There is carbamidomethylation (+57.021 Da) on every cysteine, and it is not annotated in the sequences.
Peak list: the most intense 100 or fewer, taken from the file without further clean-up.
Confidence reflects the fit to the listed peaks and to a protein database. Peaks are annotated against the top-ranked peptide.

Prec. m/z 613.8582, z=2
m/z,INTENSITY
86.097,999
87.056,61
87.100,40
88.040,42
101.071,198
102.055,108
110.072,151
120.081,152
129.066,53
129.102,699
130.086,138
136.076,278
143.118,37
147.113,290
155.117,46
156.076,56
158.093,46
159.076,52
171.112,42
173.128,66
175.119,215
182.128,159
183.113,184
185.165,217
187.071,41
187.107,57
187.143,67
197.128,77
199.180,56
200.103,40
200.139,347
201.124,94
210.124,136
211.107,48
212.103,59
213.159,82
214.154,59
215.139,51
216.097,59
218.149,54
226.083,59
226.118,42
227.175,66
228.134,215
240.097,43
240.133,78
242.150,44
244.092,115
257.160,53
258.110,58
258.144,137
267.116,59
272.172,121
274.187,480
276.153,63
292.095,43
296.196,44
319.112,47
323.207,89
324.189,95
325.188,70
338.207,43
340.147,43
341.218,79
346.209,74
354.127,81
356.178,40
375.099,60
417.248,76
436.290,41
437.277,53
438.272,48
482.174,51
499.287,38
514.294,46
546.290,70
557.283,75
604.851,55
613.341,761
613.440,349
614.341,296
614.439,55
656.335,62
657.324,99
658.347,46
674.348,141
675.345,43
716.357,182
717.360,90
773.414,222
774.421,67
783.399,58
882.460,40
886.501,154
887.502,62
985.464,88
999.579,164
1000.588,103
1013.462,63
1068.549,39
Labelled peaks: 147.113 is y1 | 346.209 is y3 | 417.248 is y4 | 546.290 is y5 | 674.348 is y6 | 773.414 is y7 | 886.501 is y8 | 999.579 is y9 | 228.134 is b2 | 341.218 is b3 | 129.102 is y1-H2O | 130.086 is y1-NH3 | 257.160 is y2-H2O | 258.144 is y2-NH3 | 656.335 is y6-H2O | 657.324 is y6-NH3 | 210.124 is b2-H2O | 211.107 is b2-NH3 | 323.207 is b3-H2O | 324.189 is b3-NH3 | 436.290 is b4-H2O | 437.277 is b4-NH3 | 101.071 is a1 | 200.139 is a2 | 604.851 is precursor-H2O 2+ | 86.097 is immonium L/I | 102.055 is immonium E | 87.100 is immonium L/I isotope | 675.345 is y6 isotope | 774.421 is y7 isotope | 887.502 is y8 isotope | 1000.588 is y9 isotope
Ranked matches: {"QVILVQEAAQK": 0.99}
Mods: none
Elemental formula: C54H95N15O17
Theoretical neutral mass: 1225.7030 Da
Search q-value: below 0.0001
From protein: Plectin (pleca, A0A8M9P1W1)
Protein positions: 2245-2255
Observed mass: 1225.702 Da

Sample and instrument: Sample organism: Danio rerio. Sample conditions: material: whole brain homogenate. The enzyme used for digestion was trypsin. Acquisition was done on Q Exactive.